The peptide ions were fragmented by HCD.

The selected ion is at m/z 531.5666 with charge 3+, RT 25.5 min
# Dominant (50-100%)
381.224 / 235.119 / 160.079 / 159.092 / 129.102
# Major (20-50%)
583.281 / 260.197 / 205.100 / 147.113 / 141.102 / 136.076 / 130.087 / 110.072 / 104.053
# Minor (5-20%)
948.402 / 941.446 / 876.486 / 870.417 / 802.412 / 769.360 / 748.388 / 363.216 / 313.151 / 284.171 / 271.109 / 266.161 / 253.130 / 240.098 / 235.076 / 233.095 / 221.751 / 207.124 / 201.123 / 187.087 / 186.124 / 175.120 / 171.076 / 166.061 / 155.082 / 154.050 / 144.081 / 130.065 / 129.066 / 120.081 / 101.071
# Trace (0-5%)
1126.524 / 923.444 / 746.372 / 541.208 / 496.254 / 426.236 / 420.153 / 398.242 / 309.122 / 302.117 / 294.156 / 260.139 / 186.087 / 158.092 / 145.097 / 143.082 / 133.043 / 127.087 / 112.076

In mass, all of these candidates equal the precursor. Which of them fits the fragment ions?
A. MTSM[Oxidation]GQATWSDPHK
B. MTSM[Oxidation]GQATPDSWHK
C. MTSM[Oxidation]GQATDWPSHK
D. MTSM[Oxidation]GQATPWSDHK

The answer is MTSM[Oxidation]GQATWSDPHK, option A. For the b and y ions, the match counts are 10 for A, 7 for B, 7 for C and 7 for D.

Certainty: near certain, 99%
Labelled peaks: imm. Q = 101.07, imm. M = 104.05, imm. H = 110.07, y1-H2O = 129.10, y1-NH3 = 130.09, y1 = 147.11, int GQ-CO = 158.09, imm. W = 159.09, int GQ = 186.09, a2 = 205.10, int PH-CO = 207.12, b2 = 233.10, int SM[Oxidation] = 235.08, int PH = 235.12, y2-H2O = 266.16, y2 = 284.17, b3-H2O = 302.12, y3-H2O = 363.22, y3 = 381.22, int SM[Oxidation]GQ = 420.15, y4 = 496.25, y5 = 583.28, y6 = 769.36, y7 = 870.42, y8-H2O = 923.44, y8 = 941.45, y10 = 1126.52